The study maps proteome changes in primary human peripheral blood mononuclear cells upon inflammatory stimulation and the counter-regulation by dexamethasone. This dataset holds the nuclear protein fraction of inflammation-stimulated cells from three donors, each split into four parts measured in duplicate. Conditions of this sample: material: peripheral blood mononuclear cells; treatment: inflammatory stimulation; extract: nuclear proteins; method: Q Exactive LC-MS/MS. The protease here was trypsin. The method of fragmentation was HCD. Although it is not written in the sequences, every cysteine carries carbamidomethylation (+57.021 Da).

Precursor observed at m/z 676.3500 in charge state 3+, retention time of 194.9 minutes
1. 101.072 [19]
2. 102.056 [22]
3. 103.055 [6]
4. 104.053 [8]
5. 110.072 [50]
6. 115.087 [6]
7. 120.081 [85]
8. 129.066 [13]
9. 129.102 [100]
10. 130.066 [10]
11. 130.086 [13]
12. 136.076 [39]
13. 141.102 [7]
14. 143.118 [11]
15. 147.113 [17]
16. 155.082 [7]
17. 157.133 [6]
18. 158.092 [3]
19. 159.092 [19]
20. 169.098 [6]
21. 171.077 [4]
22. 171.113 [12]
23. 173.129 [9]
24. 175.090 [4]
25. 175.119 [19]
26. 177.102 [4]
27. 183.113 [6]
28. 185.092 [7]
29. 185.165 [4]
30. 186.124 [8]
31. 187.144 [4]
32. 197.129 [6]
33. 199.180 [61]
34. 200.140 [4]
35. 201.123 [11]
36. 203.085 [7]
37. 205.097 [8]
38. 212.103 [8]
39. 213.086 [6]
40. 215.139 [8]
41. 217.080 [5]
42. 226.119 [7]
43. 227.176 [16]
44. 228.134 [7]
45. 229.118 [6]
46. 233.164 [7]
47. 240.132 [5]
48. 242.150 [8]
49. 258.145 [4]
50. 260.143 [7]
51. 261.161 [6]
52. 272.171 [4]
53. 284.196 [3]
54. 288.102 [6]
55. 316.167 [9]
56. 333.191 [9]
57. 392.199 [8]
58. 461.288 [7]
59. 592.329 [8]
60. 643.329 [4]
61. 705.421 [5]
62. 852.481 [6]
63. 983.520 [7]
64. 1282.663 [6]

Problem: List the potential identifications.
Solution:
1. IIGATDSSGELMFLMKWK: 0.99

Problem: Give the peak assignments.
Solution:
y1-H2O: 129.102
imm. F: 120.081
a2: 199.180
imm. E: 102.056
imm. W: 159.092
y1: 147.113
b2: 227.176
y1-NH3: 130.086
y2: 333.191
y2-NH3: 316.167
internal LMF: 392.199
imm. M: 104.053
internal IGA: 242.150
y4: 592.329
y3: 461.288
y7: 983.520
y10: 1282.663
y6: 852.481
b3: 284.196

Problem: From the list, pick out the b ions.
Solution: b2 and b3.

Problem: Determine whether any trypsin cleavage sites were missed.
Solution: It contains 1, located after K16.

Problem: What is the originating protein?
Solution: Chromobox protein homolog 1 (CBX1, P83916), residues 122 to 139 (other genes whose proteins hold it: 1).